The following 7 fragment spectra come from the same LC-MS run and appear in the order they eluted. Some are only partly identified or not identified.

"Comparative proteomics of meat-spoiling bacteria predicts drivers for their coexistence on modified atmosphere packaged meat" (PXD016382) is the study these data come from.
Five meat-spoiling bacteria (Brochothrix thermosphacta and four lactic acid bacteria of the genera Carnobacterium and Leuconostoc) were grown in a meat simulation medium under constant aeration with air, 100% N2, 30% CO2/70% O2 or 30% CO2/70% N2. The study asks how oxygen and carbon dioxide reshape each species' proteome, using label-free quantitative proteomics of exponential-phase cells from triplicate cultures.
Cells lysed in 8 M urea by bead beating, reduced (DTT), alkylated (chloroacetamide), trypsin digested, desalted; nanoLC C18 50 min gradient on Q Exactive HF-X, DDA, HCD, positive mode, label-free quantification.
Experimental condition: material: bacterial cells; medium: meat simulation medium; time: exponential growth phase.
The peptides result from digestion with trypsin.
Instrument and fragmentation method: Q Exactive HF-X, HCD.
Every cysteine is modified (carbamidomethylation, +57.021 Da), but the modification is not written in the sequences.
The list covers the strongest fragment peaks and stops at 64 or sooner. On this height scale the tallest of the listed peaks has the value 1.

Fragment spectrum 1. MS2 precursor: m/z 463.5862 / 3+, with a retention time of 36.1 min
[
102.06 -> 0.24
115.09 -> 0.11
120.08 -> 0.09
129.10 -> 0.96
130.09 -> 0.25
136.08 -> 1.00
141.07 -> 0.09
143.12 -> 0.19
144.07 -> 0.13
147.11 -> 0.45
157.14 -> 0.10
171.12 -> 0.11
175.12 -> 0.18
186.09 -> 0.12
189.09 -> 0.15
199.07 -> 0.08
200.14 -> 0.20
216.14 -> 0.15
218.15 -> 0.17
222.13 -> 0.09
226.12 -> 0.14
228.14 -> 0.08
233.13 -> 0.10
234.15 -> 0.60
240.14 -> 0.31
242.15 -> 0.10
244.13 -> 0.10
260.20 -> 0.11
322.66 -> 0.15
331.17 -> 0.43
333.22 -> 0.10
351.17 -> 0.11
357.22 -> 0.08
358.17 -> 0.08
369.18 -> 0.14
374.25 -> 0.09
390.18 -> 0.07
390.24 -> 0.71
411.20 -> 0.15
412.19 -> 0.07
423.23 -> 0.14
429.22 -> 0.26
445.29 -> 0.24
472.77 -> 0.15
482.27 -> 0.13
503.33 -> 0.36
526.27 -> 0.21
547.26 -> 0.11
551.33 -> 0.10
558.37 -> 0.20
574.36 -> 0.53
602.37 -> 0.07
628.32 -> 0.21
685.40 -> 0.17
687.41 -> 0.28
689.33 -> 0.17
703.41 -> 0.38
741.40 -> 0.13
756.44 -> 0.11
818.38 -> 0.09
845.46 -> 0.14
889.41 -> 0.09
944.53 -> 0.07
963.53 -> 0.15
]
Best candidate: DTNIVDQDALKR at M+1 (confidence 55%)
Marked peaks:
mz,ion
175.12,y1
189.09,a2
199.07,b2-H2O
200.14,y3-NH3²⁺
423.23,y7²⁺
472.77,y8²⁺
602.37,y5
845.46,y7
944.53,y8

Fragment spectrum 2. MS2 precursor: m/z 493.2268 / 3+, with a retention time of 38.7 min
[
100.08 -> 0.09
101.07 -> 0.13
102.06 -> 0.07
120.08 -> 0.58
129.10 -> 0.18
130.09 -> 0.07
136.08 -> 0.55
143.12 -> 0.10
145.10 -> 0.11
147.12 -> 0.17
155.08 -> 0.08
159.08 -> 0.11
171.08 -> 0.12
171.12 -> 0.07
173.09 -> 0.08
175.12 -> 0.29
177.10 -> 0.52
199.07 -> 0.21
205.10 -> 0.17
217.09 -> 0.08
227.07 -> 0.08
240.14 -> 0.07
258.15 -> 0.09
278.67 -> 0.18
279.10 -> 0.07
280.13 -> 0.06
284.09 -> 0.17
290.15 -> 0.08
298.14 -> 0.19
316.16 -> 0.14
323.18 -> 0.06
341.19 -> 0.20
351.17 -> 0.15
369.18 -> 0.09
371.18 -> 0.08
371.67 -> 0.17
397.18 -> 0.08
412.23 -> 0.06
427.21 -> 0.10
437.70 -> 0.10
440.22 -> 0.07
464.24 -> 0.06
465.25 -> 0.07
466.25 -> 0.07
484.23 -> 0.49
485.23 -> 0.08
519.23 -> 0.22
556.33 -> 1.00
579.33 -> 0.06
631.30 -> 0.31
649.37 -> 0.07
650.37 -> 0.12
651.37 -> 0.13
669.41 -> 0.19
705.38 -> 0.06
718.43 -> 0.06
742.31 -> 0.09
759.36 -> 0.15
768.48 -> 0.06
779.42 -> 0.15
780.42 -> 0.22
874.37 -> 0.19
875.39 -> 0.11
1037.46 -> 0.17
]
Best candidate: unknown

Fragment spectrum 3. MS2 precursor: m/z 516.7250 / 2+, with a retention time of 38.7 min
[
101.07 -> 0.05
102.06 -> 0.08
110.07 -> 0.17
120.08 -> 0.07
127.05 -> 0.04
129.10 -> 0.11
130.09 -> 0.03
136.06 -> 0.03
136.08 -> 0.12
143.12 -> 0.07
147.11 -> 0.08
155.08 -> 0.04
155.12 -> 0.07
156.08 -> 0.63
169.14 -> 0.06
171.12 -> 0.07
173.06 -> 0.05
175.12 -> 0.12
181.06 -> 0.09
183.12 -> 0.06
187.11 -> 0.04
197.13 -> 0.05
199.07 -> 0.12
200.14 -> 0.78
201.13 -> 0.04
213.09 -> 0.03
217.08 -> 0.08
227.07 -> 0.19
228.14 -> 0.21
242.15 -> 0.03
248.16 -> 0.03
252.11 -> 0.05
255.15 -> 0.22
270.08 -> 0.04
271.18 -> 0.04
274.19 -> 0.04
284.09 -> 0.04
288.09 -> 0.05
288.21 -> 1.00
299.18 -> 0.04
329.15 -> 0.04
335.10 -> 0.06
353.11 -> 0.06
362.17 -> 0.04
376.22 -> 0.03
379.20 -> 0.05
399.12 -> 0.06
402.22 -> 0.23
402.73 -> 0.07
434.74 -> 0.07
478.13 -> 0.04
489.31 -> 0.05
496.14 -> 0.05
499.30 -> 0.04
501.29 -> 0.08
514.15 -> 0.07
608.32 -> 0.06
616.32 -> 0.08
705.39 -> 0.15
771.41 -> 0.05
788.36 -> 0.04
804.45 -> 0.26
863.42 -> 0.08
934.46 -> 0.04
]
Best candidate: EDGDDVFVH (confidence 99%)
Calculated mass: 1031.4196 Da; Precursor mass error: +15.3 ppm; Order not fixed by the main ion series: E1-D4
Marked peaks:
mz,ion
102.06,a1
110.07,immonium H
120.08,immonium F
156.08,y1
217.08,a2
227.07,b2-H2O
255.15,y2
284.09,b3-H2O
288.09,int DGD
362.17,int DVF
399.12,b4-H2O
402.22,y3
501.29,y4
514.15,b5-H2O
616.32,y5

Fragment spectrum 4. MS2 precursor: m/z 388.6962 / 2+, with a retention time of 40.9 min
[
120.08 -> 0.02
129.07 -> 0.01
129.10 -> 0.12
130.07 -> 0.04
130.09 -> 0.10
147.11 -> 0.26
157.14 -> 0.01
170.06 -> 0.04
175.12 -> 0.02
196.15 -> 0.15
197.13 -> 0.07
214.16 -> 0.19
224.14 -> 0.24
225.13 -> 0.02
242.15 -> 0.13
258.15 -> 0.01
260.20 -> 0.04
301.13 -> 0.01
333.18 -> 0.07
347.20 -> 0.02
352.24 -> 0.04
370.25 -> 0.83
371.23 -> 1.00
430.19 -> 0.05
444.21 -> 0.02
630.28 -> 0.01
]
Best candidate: no reliable match

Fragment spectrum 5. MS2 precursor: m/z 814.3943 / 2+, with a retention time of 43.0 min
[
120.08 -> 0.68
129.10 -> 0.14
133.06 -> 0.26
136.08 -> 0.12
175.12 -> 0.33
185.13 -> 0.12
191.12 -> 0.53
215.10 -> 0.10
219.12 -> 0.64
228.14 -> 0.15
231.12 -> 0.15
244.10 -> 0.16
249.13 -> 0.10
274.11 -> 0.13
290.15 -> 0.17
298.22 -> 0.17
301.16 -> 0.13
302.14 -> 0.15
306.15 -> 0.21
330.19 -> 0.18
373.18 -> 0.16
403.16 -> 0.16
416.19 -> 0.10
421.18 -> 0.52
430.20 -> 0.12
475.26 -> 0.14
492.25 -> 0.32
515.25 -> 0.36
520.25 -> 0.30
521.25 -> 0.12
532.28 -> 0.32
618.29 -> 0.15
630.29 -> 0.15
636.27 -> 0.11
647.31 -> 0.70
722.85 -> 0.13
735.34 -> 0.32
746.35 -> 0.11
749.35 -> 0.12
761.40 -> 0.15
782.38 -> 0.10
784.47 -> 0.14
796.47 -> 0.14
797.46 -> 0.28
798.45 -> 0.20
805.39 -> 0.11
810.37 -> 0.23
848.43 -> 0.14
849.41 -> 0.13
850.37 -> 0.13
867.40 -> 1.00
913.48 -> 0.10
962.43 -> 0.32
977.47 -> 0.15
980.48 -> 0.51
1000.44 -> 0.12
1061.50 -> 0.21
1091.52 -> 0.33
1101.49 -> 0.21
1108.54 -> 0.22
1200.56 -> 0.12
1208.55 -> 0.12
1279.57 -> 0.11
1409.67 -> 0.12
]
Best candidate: FTVAM[+15.9949]VTDQGGVDDR at M+1 (confidence 90%)
Calculated mass: 1625.7355 Da; Order not fixed by the main ion series: F1-T2, V3-M5, T7-D8, G10-D13
Marked peaks:
mz,ion
120.08,immonium F
175.12,y1
231.12,b2-H2O
249.13,b2
290.15,y2
330.19,b3-H2O
618.29,y6
746.35,y7
962.43,y9
1061.50,y10

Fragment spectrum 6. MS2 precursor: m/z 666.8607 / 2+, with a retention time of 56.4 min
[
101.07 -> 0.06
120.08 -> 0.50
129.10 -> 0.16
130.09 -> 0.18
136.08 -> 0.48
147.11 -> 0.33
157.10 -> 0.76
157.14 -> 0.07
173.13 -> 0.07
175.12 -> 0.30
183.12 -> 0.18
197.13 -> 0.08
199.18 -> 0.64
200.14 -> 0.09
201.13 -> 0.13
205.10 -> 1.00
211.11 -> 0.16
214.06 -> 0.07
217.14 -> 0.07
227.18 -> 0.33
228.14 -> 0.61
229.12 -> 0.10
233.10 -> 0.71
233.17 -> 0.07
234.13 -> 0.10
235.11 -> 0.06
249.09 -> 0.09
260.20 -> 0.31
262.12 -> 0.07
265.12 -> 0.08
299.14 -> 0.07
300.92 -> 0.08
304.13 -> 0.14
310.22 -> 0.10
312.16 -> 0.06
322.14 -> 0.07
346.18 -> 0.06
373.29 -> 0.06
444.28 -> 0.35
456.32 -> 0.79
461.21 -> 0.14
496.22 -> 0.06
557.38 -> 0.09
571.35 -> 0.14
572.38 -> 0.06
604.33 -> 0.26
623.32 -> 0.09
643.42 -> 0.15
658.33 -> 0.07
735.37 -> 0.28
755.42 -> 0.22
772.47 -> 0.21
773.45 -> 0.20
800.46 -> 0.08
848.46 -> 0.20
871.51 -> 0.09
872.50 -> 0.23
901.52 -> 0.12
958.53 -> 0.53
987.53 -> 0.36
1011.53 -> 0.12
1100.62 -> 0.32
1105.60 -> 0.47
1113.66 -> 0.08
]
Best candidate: TMLDVW[+15.9949]DPVIK (confidence 75%)
Marked peaks:
mz,ion
129.10,y1-H2O
130.09,y1-NH3
147.11,y1
205.10,a2
233.10,b2
260.20,y2
310.22,int PVI
312.16,int DPV
346.18,b3
456.32,y4
461.21,b4
571.35,y5
755.42,y6-H2O
872.50,y7
987.53,y8
1100.62,y9

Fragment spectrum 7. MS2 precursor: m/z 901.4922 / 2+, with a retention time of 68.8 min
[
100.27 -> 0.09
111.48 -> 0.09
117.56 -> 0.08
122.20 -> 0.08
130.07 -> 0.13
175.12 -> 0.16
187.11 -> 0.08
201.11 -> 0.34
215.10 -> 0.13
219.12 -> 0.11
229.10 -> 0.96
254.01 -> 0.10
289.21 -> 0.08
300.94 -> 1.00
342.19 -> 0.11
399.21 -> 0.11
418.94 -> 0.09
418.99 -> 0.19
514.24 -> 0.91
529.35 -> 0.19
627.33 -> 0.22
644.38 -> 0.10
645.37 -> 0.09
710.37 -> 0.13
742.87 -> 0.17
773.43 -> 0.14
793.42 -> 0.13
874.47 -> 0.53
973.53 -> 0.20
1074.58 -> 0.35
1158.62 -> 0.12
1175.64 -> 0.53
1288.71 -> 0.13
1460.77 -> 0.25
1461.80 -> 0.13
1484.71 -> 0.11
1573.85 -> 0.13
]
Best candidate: [+26.0157]-MALGDLTTVTEDLQIR (confidence 85%)
Calculated mass: 1800.9291 Da; Precursor mass error: +22.6 ppm; Order not fixed by the main ion series: M1-A2, L13-I15
Marked peaks:
mz,ion
130.07,a1
175.12,y1
201.11,a2
229.10,b2
342.19,b3
399.21,b4
514.24,b5
529.35,y4
627.33,b6
644.38,y5
710.37,b7-H2O
773.43,y6
874.47,y7
973.53,y8
1074.58,y9
1158.62,y10-NH3
1175.64,y10
1288.71,y11
1460.77,y13
1573.85,y14